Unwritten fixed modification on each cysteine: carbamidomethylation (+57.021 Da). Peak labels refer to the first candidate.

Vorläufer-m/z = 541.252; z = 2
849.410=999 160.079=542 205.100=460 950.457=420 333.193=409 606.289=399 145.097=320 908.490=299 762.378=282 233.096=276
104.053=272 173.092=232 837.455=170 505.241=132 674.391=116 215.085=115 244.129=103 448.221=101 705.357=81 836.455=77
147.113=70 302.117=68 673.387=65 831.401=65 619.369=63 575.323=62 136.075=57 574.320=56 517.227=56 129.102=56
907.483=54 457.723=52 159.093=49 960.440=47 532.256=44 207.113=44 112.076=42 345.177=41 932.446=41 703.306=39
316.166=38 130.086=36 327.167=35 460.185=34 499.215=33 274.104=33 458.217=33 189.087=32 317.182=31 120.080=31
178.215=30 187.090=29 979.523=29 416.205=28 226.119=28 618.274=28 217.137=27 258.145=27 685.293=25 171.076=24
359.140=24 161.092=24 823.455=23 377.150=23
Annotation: immonium M = 104.053, y1-H2O = 129.102, y1-NH3 = 130.086, y1 = 147.113, immonium W = 159.093, internal TS-CO = 161.092, internal TS-H2O = 171.076, internal TS = 189.087, a2 = 205.100, b2-H2O = 215.085, b2 = 233.096, internal GVT = 258.145, internal TGD = 274.104, b3-H2O = 302.117, y2-NH3 = 316.166, y2 = 333.193, internal TSGV = 345.177, b4-H2O = 359.140, b4 = 377.150, y8-H2O++ = 416.205, y3 = 448.221, internal TGDW = 460.185, y4 = 505.241, y5 = 606.289, y6 = 705.357, y7 = 762.378, y8-H2O = 831.401, y8 = 849.410, y9-H2O = 932.446, y9 = 950.457
Candidates, best first:
  MTSGVTGDWK (high)
PTMs: none; Elemental formula: C46H72N12O16S; Share of listed intensity explained: 61%; Backbone bonds with an ion: 9 of 9; Organism: Homo sapiens
Probable co-eluting peptide: TAAYVNAIEK (2+, m/z 540.29): b2 = 173.092, b3 = 244.129, y5 = 574.320, y6 = 673.387, y7 = 836.455, y8 = 907.483

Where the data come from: In terms of species, the sample is from Homo sapiens. Experimental condition: material: retinal pigment epithelium, organelle-enriched fraction; clinical group: early AMD (Minnesota Grading System stage 2). Peptides were produced with trypsin as the protease. The instrument was Orbitrap Fusion Lumos.